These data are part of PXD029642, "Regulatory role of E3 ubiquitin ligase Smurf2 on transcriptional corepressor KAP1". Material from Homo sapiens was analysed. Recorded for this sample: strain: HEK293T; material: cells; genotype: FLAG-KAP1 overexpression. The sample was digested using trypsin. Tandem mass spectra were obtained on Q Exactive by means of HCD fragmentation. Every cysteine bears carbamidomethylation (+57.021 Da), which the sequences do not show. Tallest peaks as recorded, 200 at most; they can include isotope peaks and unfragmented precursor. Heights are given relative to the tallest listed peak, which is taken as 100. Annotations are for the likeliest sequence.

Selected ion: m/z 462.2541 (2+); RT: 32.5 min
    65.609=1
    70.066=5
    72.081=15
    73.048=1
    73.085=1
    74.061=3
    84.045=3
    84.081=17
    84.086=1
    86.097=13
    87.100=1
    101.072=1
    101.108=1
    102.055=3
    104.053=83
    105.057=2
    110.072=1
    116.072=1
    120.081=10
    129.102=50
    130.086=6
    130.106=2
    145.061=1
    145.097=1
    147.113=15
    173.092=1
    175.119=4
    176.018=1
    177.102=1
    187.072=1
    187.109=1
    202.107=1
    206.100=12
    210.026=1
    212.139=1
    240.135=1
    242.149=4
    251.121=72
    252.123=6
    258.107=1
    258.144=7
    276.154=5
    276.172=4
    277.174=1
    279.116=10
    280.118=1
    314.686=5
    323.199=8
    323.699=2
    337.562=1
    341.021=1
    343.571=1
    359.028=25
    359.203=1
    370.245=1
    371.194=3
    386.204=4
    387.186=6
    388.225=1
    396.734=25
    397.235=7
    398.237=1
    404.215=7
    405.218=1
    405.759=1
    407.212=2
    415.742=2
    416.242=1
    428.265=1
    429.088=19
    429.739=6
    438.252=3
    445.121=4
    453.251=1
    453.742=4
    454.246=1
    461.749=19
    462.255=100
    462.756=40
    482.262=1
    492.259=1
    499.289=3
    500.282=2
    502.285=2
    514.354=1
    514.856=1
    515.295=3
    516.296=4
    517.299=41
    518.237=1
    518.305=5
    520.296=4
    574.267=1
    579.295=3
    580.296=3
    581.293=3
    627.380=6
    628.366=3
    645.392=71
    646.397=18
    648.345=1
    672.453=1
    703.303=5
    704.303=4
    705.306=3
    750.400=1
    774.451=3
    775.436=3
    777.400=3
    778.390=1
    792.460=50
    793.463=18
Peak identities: 84.05 imm(E-H2O), 84.08 imm(K-NH3), 86.10 imm(L/I), 87.10 imm(L/I)+i, 101.07 imm(Q), 101.11 imm(K), 102.06 imm(E), 104.05 imm(M), 105.06 imm(M)+i, 120.08 imm(F), 129.10 y1-H2O, 130.09 y1-NH3, 130.11 y1-H2O+i, 147.11 y1, 242.15 internal LQ, 251.12 a2, 252.12 a2+i, 258.11 internal QE, 258.14 y2-H2O, 276.15 y2, 276.17 internal FK, 277.17 internal FK+i, 279.12 b2, 280.12 b2+i, 314.69 y5-NH3^2, 323.20 y5^2, 323.70 y5^2+i, 370.25 internal KLQ, 371.19 internal LQE, 386.20 y3-H2O, 387.19 y3-NH3, 388.23 y6-NH3^2, 396.73 y6^2, 397.24 y6^2+i, 404.22 y3, 405.22 y3+i, 407.21 b3, 453.25 prec-H2O^2, 453.74 prec-NH3^2, 454.25 prec-NH3^2+i, 462.26 prec^2, 462.76 prec^2+i, 499.29 y4-H2O, 502.29 b4-H2O, 517.30 y4, 518.31 y4+i, 520.30 b4, 627.38 y5-H2O, 628.37 y5-NH3, 645.39 y5, 646.40 y5+i, 648.35 b5, 774.45 y6-H2O, 775.44 y6-NH3, 777.40 b6, 792.46 y6, 793.46 y6+i
Best hit: MFKLQEK, probability 65%; MFLKQEK, probability 10%
Two adjacent residues could be the other way round.